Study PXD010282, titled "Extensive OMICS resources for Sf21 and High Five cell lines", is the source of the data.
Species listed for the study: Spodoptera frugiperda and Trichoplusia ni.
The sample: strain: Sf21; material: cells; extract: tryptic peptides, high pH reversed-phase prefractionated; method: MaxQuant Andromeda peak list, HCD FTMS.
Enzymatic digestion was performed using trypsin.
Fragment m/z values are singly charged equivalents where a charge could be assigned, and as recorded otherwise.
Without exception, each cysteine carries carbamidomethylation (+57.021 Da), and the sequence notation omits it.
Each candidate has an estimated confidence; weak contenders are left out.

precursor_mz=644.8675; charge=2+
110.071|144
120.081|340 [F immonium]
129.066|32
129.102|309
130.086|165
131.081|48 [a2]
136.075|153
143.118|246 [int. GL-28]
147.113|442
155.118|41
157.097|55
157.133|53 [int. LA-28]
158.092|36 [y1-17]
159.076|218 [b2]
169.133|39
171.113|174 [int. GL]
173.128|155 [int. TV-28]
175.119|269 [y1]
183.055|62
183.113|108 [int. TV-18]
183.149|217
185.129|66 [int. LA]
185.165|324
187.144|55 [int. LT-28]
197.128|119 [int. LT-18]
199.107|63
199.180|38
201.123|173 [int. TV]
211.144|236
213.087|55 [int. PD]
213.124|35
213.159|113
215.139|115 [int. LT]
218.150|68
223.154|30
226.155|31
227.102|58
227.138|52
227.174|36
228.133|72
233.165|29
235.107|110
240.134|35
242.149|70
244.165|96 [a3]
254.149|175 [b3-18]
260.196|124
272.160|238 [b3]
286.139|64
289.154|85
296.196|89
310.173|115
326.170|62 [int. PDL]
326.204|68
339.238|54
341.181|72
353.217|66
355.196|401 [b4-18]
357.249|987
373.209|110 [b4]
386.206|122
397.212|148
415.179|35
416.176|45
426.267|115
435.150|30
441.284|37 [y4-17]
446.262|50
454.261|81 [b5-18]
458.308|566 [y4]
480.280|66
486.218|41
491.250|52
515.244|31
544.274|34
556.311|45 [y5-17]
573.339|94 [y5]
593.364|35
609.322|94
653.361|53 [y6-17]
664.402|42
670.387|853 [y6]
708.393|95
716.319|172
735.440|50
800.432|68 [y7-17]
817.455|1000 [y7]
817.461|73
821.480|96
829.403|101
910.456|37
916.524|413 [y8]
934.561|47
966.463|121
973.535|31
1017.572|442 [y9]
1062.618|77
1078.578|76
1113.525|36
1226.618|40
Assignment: TGLTVFPDLAVR [99%]
Elemental formula: C59H97N15O17 | Calculated monoisotopic mass: 1287.7187 Da | Precursor error: +1.4 ppm | Matched intensity: 51% | Bonds covered: 8 of 11 | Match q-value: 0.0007 | Protein match: Calsyntenin-1 (LOC118280741, A0A9R0DXX7) | Location: 634-645 | Stretches of unproven order: T1-G2, L9-V11